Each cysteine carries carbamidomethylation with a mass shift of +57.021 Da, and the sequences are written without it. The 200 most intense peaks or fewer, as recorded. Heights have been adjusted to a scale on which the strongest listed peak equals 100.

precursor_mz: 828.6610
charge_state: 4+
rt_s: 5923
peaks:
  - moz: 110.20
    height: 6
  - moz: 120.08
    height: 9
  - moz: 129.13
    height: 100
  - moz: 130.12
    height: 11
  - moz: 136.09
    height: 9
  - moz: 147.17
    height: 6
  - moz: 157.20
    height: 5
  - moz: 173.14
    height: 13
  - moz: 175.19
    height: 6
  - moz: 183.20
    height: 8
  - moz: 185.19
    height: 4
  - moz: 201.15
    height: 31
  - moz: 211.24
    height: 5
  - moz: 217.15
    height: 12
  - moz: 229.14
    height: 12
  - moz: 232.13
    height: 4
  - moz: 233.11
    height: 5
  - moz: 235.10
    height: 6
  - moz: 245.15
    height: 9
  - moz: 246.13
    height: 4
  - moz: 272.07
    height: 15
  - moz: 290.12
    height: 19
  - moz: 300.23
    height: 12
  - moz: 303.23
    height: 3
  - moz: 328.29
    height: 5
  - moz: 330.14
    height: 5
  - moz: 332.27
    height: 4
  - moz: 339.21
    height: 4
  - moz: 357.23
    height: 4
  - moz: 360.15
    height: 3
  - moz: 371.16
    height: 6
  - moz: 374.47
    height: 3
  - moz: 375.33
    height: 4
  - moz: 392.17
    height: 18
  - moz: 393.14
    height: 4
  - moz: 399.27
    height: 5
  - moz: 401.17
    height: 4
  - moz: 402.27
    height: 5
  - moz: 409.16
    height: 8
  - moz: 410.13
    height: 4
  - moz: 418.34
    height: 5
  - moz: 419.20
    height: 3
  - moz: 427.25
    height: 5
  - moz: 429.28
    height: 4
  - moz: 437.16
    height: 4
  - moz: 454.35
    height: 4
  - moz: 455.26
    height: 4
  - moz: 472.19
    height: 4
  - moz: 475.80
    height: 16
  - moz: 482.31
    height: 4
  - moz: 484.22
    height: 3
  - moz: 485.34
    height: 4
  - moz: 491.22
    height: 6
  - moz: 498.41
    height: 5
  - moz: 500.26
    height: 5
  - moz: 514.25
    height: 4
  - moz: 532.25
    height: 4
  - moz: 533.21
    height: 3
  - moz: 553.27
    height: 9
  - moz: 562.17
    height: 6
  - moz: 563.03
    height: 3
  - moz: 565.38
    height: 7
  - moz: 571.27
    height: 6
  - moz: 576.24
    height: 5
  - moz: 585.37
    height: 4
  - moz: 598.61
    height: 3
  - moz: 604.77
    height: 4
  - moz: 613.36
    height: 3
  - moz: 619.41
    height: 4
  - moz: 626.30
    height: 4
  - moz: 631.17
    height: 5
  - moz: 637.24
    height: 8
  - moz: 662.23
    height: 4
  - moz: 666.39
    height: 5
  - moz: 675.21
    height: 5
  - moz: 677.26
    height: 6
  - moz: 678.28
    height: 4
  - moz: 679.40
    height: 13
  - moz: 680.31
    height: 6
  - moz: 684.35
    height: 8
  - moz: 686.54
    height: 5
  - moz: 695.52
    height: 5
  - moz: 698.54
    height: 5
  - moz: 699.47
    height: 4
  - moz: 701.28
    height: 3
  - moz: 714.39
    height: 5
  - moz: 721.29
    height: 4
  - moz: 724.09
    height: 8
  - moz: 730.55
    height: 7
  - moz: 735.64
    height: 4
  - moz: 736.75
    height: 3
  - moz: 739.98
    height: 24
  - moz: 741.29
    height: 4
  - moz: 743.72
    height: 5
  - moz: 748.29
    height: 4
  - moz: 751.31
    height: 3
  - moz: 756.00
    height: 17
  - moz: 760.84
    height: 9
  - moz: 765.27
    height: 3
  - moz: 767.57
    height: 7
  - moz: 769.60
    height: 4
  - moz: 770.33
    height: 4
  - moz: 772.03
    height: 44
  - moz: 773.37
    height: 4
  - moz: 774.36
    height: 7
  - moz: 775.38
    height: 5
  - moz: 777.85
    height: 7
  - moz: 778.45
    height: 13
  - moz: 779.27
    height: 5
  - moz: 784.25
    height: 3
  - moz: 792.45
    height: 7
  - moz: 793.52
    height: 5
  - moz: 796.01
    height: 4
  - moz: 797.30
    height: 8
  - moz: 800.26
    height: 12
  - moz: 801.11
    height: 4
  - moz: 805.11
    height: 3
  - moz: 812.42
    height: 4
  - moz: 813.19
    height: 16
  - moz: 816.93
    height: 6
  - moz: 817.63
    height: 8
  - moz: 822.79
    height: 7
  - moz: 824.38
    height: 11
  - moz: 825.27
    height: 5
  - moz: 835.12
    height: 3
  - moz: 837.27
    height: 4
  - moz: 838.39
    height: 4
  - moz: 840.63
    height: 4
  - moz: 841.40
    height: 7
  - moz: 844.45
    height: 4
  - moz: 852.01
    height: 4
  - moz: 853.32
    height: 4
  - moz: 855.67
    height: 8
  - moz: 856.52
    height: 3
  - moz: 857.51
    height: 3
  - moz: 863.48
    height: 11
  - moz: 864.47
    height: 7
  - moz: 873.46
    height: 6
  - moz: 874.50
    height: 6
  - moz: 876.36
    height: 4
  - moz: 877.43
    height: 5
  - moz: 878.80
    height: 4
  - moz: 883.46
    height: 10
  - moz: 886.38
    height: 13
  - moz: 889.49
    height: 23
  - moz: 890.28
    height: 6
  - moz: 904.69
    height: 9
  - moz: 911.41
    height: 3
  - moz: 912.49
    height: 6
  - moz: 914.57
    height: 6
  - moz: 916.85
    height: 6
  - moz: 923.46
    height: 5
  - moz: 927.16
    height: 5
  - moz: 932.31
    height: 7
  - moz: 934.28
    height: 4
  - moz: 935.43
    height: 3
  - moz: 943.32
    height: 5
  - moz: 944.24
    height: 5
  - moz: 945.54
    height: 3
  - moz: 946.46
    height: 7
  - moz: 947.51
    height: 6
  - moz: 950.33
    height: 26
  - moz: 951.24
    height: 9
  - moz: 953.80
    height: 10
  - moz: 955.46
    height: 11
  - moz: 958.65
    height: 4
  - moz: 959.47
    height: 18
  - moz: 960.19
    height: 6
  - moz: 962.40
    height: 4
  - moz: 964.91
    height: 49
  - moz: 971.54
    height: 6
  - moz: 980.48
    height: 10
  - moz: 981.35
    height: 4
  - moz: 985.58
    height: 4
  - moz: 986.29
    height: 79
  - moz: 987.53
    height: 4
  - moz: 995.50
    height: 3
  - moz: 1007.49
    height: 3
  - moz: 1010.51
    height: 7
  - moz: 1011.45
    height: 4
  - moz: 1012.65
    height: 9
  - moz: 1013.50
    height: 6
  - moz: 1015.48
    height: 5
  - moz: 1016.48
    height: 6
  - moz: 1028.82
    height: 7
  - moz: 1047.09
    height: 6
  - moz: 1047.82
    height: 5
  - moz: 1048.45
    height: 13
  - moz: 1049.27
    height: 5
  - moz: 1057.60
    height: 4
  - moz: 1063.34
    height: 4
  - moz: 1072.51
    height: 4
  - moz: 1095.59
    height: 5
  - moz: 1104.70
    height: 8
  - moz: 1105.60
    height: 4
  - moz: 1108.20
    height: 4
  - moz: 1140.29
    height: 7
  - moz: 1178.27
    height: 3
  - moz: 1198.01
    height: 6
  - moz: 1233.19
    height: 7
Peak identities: 175.19 [y1 +R], 232.13 [y2 +G], 303.23 [y3 +A], 402.27 [y4 +V], 565.38 [y5 +Y], 679.40 [y6 +N], 792.45 [y7 +L], 863.48 [y8 +A], 1010.51 [y9 +M(ox)], 955.46 [y16++], 1012.65 [y17++ +D], 1048.45 [y18++ +A], 855.67 [y23+++], 904.69 [y24+++ +M(ox)], 986.29 [y26+++ +PF], 229.14 [b2 +DI], 357.23 [b3 +K], 454.35 [b4 +P], 748.29 [b6 +FM(ox)], 964.91 [b25-H2O+++], 201.15 [a2], 953.80 [y25+++ or b17-NH3++], 824.38 [prec-H2O++++], 120.08 [F immonium], 136.09 [Y immonium], 680.31 [y6 isotope], 864.47 [y8 isotope], 1011.45 [y9 isotope]
Shortlist: {"DIKPFM(ox)VADALADFSREEHLM(ox)ALNYVAGR": "99%"}
Modified residues: oxidation on M6 and oxidation on M21
Formula: C146H227N39O45S2
Calculated mass: 3310.6115 Da
Error: +1.0 ppm
Share of listed intensity explained: 23%
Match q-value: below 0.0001
Measured neutral mass: 3310.615 Da
Order not shown by the fragments: D1-I2, V7-L11, F14-L20

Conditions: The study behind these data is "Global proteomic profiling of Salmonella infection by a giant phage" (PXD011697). Species sampled: Salmonella phage SPN3US. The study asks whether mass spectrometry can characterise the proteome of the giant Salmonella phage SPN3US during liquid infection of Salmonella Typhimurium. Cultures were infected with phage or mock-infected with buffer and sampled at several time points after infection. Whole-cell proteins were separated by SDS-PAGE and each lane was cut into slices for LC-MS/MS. Conditions of this sample: material: cells; medium: M9CA medium with glucose. Digestion enzyme: trypsin. Mass spectrometer used: Orbitrap Fusion Lumos. The fragment scans are low resolution (about ±0.5 m/z).